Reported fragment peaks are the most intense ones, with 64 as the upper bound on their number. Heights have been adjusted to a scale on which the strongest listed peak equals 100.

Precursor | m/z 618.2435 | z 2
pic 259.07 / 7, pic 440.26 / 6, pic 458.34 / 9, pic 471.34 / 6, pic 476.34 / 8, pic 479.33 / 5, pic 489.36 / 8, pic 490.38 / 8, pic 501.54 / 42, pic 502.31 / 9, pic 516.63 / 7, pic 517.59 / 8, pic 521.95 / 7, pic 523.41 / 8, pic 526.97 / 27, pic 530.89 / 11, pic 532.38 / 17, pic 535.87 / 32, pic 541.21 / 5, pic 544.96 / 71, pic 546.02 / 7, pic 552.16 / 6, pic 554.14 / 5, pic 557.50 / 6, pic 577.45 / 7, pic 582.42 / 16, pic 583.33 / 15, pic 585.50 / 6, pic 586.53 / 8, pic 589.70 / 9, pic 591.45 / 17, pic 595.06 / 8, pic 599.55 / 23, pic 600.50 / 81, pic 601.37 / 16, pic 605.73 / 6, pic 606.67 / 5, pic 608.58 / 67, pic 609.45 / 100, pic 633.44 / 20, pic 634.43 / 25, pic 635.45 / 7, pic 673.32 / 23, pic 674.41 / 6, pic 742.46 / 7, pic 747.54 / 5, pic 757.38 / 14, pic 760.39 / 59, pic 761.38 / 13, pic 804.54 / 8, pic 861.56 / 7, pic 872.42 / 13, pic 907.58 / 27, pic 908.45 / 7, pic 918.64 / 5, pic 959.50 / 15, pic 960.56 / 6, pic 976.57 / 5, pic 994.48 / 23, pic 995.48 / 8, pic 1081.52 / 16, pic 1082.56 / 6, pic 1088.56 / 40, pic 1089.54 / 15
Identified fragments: 479.33 (y4) | 673.32 (y6 +GH) | 760.39 (y7 +S) | 907.58 (y8 +F) | 994.48 (y9 +S) | 1081.52 (y10 +S) | 476.34 (b5) | 757.38 (b8 +SGH) | 872.42 (b9 +D) | 959.50 (b10 +S) | 1088.56 (b11 +E) | 544.96 (b11^2) | 742.46 (y7-H2O) | 976.57 (y9-H2O) | 532.38 (y10-H2O^2) | 458.34 (b5-H2O) | 609.45 (p-H2O^2) | 674.41 (y6 M+1) | 761.38 (y7 M+1) | 908.45 (y8 M+1) | 960.56 (b10 M+1) | 995.48 (y9 M+1) | 1082.56 (y10 M+1) | 1089.54 (b11 M+1)
Shortlist:
1. GPSSFSGHDSEE, 99%
Error: -1.1 ppm | Bonds covered: 9 of 11 | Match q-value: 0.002 | Observed mass: 1234.472 Da

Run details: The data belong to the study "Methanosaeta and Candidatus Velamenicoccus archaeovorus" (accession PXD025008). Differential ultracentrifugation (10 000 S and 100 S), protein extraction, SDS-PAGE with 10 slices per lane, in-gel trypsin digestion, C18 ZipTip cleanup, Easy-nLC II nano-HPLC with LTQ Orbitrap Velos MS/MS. Experimental condition: run type: fraction series; organism: Methanosaeta and Candidatus Velamenicoccus archaeovorus (enrichment culture); material: cells; medium: methanogenic medium with limonene as carbon source; fraction: gel slice 10. The digest was prepared with trypsin. Precursors were fragmented using CID; instrument: LTQ Orbitrap Velos. The fragment scans are low resolution (about ±0.5 m/z).